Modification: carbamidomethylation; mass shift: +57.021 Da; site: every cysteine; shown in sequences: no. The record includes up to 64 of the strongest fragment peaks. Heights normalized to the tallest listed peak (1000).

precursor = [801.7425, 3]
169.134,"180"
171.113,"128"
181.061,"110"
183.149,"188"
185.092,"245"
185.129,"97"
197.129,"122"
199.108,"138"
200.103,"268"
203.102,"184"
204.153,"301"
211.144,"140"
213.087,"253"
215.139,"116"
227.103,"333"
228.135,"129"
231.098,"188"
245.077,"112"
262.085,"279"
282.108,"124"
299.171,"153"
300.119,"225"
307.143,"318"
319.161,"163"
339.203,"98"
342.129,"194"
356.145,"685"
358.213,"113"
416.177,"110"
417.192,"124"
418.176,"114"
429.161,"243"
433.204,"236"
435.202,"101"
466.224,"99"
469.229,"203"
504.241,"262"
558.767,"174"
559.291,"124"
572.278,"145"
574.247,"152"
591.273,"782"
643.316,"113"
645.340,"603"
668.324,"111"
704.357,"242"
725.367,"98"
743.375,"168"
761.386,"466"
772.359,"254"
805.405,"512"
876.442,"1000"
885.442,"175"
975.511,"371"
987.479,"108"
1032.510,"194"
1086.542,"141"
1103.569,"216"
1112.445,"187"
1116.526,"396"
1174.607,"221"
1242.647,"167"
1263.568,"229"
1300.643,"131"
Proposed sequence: M(ox)SKPVTTPEEIAQVATISANGDK (99%)
Formula: C101H171N27O38S
Error: +2.4 ppm
Cleavages seen: 14 of 22
Precursor neutral mass: 2402.206 Da
Peak labels: 169.134 int. PV-CO, 171.113 int. VA, 185.092 int. TT-H2O, 185.129 int. IA, 197.129 int. PV, 199.108 int. TP, 200.103 int. AQ, 203.102 int. TT, 215.139 int. TI, 227.103 int. PE, 228.135 int. QV, 299.171 b3-CH4SO, 319.161 y3, 356.145 int. PEE, 416.177 y4-NH3, 433.204 y4, 469.229 int. PEEI, 504.241 y5, 558.767 b10^2, 559.291 b5, 574.247 y6-NH3, 591.273 y6, 643.316 b6-NH3, 668.324 int. PEEIAQ, 704.357 y7, 743.375 b7-H2O, 761.386 b7, 805.405 y8, 876.442 y9, 975.511 y10, 987.479 b9, 1086.542 y11-NH3, 1103.569 y11, 1116.526 b10, 1174.607 y12, 1300.643 b12

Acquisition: The enzyme used for digestion was trypsin. Spectra from Q Exactive.